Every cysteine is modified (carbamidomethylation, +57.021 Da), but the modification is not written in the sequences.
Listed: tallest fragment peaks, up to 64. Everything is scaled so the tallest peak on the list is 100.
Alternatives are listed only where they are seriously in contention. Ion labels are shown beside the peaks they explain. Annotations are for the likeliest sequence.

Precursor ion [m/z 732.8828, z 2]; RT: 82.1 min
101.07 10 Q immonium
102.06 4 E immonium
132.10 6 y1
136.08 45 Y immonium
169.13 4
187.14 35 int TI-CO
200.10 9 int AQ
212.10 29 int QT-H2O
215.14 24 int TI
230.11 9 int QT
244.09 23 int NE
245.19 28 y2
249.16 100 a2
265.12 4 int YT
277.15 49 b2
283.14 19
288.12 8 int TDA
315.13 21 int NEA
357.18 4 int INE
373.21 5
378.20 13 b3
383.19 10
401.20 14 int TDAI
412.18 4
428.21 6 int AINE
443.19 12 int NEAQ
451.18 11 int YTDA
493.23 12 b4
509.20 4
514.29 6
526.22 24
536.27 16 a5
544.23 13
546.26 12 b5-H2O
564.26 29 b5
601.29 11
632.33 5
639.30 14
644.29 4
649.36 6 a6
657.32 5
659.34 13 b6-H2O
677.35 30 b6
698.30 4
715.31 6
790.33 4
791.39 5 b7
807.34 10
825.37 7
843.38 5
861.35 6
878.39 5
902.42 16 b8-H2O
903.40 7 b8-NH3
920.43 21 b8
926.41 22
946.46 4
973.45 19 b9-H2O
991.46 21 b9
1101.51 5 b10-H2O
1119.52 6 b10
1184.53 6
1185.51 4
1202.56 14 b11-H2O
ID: LYTDAINEAQTIL
Confidence: almost certain, 99%
Other candidates: none
Monoisotopic mass: 1463.7508 Da; Explained intensity: 77%; Cleavages seen: 11 of 12; Protein match: Phosphoglycerate kinase (SMACR_03048, A0A8S8ZW14); Location: 323-335; Protein's organism: Sordaria macrospora

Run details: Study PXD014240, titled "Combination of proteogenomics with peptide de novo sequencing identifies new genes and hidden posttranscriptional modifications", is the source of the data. Derived from Sordaria macrospora. Sample details: strain: R19027 (wild type); genotype: wild type; genome: PRJNA391581; material: mycelium; time: 7 days; medium: BMM liquid medium; method: trypsin digestion, pH 8. The sample was digested using trypsin.